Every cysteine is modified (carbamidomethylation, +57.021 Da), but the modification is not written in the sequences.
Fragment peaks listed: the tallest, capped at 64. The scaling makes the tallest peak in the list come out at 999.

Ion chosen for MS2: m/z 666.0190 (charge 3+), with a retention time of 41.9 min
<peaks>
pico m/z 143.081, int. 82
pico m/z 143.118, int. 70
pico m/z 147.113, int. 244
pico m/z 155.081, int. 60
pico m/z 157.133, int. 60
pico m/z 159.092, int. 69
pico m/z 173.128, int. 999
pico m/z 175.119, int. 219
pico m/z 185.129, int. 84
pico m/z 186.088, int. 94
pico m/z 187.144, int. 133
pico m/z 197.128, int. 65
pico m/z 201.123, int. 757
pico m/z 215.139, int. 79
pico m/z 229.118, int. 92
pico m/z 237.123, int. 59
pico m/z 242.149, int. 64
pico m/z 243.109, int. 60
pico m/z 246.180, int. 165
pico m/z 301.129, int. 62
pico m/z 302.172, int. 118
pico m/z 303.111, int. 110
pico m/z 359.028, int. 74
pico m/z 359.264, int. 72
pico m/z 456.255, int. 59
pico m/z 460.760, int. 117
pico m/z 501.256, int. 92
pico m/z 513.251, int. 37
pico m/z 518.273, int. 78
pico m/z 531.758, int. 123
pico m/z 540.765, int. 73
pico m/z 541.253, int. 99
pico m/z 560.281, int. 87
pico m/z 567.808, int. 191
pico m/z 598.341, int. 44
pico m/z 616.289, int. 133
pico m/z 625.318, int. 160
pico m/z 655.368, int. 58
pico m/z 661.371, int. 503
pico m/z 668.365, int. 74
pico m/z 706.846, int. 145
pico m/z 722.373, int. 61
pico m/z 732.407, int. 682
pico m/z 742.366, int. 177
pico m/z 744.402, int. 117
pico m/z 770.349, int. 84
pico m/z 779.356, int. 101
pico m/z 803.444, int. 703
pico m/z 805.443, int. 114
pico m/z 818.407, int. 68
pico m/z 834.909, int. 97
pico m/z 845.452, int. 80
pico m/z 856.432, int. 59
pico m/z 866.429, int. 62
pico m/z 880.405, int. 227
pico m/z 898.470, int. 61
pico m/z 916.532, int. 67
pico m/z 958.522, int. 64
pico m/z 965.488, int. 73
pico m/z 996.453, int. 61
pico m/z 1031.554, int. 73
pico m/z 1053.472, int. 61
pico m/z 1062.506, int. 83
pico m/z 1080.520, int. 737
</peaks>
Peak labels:
143.081	AA internal
147.113	y1
157.133	IA-CO internal
173.128	a2
185.129	IA internal
187.144	LT-CO internal
197.128	LT-H2O internal
201.123	b2
215.139	LT internal
229.118	DI internal
243.109	AGN internal
246.180	y2
302.172	b3
303.111	GNM internal
359.264	y3
531.758	b10-H2O++
540.765	b10++
661.371	y6
722.373	b6
732.407	y7
803.444	y8
866.429	b8
898.470	y17++
916.532	y9
965.488	b9
1031.554	y10
1062.506	b10-H2O
1080.520	b10
Call: SLTYKESGVDIAAGNMLVK
Confidence: almost certain, 99%
Elemental formula: C87H146N22O29S | Calculated mass: 1995.0347 Da | Precursor mass error: +0.2 ppm | Intensity explained: 65% | Cleavages seen: 12 of 18 | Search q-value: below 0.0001 | Observed mass: 1995.035 Da | Order not fixed by the main ion series: S1-L2, Y4-E6, S7-G8, G14-M16

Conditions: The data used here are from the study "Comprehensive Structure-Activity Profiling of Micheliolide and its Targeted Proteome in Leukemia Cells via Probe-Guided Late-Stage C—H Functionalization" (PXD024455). Sample source (organism): Homo sapiens. Sample details: strain: M9-ENL1; material: cell lysate; extract: neutravidin pull-down with biotinylated micheliolide probe. The protease here was trypsin. Acquisition details: instrument Q Exactive Plus, fragmentation HCD.